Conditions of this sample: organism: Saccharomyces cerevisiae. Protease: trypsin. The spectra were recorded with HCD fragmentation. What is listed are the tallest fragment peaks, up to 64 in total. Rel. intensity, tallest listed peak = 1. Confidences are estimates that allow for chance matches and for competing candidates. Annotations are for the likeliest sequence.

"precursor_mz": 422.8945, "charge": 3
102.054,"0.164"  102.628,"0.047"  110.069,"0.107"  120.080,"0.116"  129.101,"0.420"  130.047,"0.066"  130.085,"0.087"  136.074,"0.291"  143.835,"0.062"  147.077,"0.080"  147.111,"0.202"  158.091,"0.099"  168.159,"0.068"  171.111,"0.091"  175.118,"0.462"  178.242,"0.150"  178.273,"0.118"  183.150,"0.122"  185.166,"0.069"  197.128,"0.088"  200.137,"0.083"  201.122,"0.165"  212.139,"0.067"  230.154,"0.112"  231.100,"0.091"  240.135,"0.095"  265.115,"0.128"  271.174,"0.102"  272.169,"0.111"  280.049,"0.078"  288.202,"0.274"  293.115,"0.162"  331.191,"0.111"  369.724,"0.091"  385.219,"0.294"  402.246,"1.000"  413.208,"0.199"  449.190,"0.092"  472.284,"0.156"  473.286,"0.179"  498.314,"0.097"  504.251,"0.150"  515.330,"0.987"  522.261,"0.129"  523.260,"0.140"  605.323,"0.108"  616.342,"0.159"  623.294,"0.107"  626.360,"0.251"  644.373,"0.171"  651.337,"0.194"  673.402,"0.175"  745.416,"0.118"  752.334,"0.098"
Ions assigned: y1 175.118 | y2 288.202 | y3 402.246 | y4 515.330 | y5 644.373 | y6 745.416 | b2 230.154 | b4 522.261 | b5 623.294 | b6 752.334 | y1-17 158.091 | y2-17 271.174 | y3-17 385.219 | y5-18 626.360 | b2-18 212.139 | b4-18 504.251 | int(YE) 293.115 | E immonium 102.054 | Y immonium 136.074
Sequence: TKYETELNLR - 95%
Modified residues: none
Formula: C55H91N15O19
Mass error: +0.1 ppm
Intensity explained: 54%
Cleavages seen: 7 of 9
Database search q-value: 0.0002